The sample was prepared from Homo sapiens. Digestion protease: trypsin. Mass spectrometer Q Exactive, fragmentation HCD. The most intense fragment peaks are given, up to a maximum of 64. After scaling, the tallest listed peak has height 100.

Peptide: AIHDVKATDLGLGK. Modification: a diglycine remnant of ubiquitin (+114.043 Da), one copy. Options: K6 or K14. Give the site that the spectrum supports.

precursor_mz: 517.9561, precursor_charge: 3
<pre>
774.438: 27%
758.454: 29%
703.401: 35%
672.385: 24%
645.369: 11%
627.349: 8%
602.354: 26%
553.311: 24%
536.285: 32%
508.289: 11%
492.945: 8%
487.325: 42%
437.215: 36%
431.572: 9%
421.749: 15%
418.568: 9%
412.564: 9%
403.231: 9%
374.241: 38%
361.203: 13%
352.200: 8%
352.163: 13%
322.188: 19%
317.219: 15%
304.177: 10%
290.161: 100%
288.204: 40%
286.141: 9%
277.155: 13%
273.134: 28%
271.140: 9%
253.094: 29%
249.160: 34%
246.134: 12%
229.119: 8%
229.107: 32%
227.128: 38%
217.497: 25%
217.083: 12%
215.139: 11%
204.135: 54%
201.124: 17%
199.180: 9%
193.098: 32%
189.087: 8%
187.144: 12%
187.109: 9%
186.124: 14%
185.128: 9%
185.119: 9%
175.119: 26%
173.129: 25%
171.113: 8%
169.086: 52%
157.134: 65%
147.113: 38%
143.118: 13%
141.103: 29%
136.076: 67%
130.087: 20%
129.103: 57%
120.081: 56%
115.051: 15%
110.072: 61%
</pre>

A modification at K6 accounts for y2 at 204.135, y4 at 374.241 and y5 at 487.325, whereas one at K14 does not. K6 bears the modification, and the peptide is AIHDVK(+114.04)ATDLGLGK.

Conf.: 0.99
Assignments: 110.072: imm H, 129.103: y1-H2O, 130.087: y1-NH3, 147.113: y1, 157.134: a2, 185.128: b2, 186.124: y2-H2O, 187.109: y2-NH3, 204.135: y2, 286.141: internal-DLG, 304.177: b3-H2O, 317.219: y3, 322.188: b3, 352.163: internal-HDV, 352.200: y7++, 374.241: y4, 437.215: b4, 487.325: y5, 508.289: a5, 536.285: b5, 602.354: y6, 703.401: y7, 774.438: y8